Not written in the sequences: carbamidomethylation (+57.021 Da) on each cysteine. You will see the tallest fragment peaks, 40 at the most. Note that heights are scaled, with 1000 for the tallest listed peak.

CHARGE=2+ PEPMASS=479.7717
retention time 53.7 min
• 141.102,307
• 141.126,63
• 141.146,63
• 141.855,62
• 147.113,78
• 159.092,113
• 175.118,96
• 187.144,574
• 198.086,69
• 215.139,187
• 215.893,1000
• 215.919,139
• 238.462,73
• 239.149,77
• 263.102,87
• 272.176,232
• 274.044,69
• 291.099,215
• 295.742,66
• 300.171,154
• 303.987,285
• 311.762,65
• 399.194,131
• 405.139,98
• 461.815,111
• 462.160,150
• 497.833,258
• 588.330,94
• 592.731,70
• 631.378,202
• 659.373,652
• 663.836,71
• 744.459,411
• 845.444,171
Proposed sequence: LWAAELQK
How sure: probable
Calculated monoisotopic mass: 957.5284 Da
Error: +0.5 ppm
Share of listed intensity explained: 23%
Bond coverage: 4 of 7
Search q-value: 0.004
Protein's organism: Danio rerio
Assignments: 147.113 y1; 159.092 Imm-W; 272.176 a2; 300.171 b2; 588.330 y5; 659.373 y6; 845.444 y7

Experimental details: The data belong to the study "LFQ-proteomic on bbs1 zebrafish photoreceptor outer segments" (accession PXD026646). The material is from Danio rerio. Protein digestion was performed with trypsin. Mass spectrometer Q Exactive HF, fragmentation HCD.